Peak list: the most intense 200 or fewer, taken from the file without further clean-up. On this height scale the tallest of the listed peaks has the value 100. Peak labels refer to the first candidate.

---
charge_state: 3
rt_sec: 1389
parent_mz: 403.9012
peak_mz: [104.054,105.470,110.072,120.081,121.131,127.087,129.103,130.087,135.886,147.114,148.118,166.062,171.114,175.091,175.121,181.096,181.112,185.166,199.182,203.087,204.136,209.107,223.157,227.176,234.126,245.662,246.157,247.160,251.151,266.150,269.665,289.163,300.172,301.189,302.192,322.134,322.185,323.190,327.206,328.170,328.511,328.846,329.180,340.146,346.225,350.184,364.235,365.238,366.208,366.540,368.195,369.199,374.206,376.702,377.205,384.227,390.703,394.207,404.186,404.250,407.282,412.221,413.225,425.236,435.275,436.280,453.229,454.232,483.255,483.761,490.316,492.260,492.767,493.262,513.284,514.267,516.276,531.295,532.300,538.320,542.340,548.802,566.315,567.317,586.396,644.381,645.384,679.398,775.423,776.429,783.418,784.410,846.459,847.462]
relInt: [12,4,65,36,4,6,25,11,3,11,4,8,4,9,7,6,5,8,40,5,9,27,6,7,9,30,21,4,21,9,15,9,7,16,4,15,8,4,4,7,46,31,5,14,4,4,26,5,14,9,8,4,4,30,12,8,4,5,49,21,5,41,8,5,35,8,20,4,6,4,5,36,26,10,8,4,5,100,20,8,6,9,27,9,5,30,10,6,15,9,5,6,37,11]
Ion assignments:
- 147.11: y1
- 204.14: y2
- 301.19: y3
- 384.23: y4
- 531.30: y5
- 266.15: y5^2
- 644.38: y6
- 775.42: y7
- 846.46: y8
- 492.26: y9^2
- 328.51: y9^3
- 548.80: y10^2
- 366.21: y10^3
- 227.18: b2
- 364.24: b3
- 435.28: b4
- 566.32: b5
- 679.40: b6
- 129.10: y1-H2O
- 130.09: y1-NH3
- 513.28: y5-H2O
- 514.27: y5-NH3
- 483.26: y9-H2O^2
- 346.23: b3-H2O
- 199.18: a2
- 538.32: a5
- 175.09: int. AM-CO
- 203.09: int. AM
- 209.11: int. HA
- 223.16: int. LH-CO
- 251.15: int. LH
- 340.15: int. HAM
- 453.23: int. LHAM
- 104.05: Imm-M
- 110.07: Imm-H
- 120.08: Imm-F
- 302.19: y3+i
- 328.85: y9^3+i
- 329.18: y9^3+2i
- 365.24: b3+i
- 366.54: y10^3+i
- 436.28: b4+i
- 454.23: int. LHAM+i
- 483.76: y9-H2O^2+i
- 492.77: y9^2+i
- 532.30: y5+i
- 567.32: b5+i
- 645.38: y6+i
- 776.43: y7+i
- 847.46: y8+i
Best hit: LLHAMIFT[Dehydrated]PGK
Estimated confidence: 90%
Mods: dehydration on T8; Molecular formula: C58H92N14O12S; Theoretical neutral mass: 1208.6740 Da; Precursor error: +6.4 ppm; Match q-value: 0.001; Protein's organism: Acididesulfobacillus acetoxydans; Neutral mass: 1208.682 Da; Order taken from the database: none

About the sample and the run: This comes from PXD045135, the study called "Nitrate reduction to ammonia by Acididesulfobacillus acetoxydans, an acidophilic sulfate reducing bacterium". This sample is of Acididesulfobacillus acetoxydans origin. Cells sonicated, proteins reduced, alkylated, captured by protein aggregation capture, trypsin digested, C8 cleanup; nanoLC EASY-nLC1000 C18 50 min gradient, Orbitrap Exploris 480 DDA, MaxQuant LFQ. Experimental condition: strain: DSM 29876; material: cells; medium: anoxic basal medium with glycerol and yeast extract; time: mid-exponential phase; treatment: nitrate as electron acceptor (20 mM nitrate). Cleavage enzyme: trypsin. Instrument: Orbitrap Exploris 480, HCD.